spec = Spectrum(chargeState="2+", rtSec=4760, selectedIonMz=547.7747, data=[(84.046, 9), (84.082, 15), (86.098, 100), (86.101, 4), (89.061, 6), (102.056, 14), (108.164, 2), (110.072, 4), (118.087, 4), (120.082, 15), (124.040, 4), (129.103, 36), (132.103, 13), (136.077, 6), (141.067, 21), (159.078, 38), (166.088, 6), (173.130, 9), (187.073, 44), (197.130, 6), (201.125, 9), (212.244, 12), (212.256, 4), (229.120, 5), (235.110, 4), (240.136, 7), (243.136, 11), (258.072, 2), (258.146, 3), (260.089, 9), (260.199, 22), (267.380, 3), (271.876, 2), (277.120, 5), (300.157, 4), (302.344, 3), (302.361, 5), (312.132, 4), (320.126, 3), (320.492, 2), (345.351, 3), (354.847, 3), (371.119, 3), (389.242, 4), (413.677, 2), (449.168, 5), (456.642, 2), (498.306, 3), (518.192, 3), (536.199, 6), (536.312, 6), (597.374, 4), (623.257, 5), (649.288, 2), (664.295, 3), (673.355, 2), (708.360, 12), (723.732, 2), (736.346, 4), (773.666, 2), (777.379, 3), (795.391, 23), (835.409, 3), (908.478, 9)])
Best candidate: GELSGDFEKL
Est. probability: 99%
Other possibilities: none found
Molecular formula: C48H75N11O18 | Intensity explained: 66% | Backbone bonds with an ion: 7 of 9 | Measured neutral mass: 1093.535 Da | Stretches of unproven order: G1-E2, G5-D6
Ion assignments:
132.103,y1+
260.199,y2+
389.242,y3+
536.312,y4+
708.360,y6+
795.391,y7+
908.478,y8+
187.073,b2+
300.157,b3+
777.379,y7-H2O+
159.078,a2+
173.130,internal-LS-CO
201.125,internal-LS
240.136,internal-EK-H2O
243.136,internal-EL
258.146,internal-EK
260.089,internal-SGD
277.120,internal-FE
320.126,internal-GDF
449.168,internal-GDFE
84.046,E-H2O immonium
84.082,K-NH3 immonium
86.098,L/I immonium
102.056,E immonium
120.082,F immonium

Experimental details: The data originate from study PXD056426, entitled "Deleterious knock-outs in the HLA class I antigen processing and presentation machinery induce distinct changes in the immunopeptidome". Species: Homo sapiens. Conditions of this sample: strain: HAP1; material: cultured cells; extract: HLA class I immunopeptides (W6/32 immunoprecipitation). Digestion protocol: none (no protease). The measurements used Q Exactive HF as the mass spectrometer and HCD for fragmentation.